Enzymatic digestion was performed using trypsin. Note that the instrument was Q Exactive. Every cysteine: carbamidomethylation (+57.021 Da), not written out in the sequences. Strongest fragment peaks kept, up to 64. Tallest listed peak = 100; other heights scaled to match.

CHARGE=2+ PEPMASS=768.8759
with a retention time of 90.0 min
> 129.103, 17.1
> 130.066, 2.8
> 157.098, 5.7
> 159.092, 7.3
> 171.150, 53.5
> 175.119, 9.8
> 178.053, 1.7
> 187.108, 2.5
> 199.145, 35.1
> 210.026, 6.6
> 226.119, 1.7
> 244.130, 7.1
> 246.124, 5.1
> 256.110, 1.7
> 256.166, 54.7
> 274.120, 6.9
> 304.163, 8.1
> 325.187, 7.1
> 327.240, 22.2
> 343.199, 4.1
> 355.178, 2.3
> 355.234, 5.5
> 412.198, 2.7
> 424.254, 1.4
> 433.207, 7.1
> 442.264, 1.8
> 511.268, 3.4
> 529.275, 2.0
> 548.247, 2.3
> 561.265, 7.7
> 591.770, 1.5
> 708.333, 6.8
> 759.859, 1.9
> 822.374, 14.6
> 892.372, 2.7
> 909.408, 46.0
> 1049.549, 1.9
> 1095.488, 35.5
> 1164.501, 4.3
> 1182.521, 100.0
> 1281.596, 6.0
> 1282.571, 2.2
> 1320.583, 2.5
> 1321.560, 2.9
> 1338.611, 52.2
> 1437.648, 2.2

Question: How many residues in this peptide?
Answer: 13 residues.

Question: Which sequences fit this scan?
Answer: VVGVSWSNFQEER - very strong, 99%

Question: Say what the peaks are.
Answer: 129.103 [internal VG-CO]; 157.098 [internal VG]; 159.092 [immonium W]; 171.150 [a2]; 175.119 [y1]; 187.108 [internal VS]; 199.145 [b2]; 226.119 [internal GVS-H2O]; 244.130 [internal GVS]; 246.124 [internal SW-CO]; 256.110 [internal SW-H2O]; 256.166 [b3]; 274.120 [internal SW]; 304.163 [y2]; 327.240 [a4]; 343.199 [internal VGVS]; 355.234 [b4]; 424.254 [b5-H2O]; 433.207 [y3]; 442.264 [b5]; 548.247 [y8++]; 561.265 [y4]; 708.333 [y5]; 822.374 [y6]; 909.408 [y7]; 1095.488 [y8]; 1164.501 [y9-H2O]; 1182.521 [y9]; 1281.596 [y10]; 1338.611 [y11]

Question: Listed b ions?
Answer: b2, b3, b4 and b5.

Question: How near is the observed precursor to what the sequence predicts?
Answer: A theoretical m/z of 768.8757 puts the error at +0.3 ppm.

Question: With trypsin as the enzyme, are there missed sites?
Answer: None present.

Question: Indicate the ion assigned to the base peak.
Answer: At m/z 1182.521 the ion is y9, which denotes the last 9 residues (SWSNFQEER), charge 1+.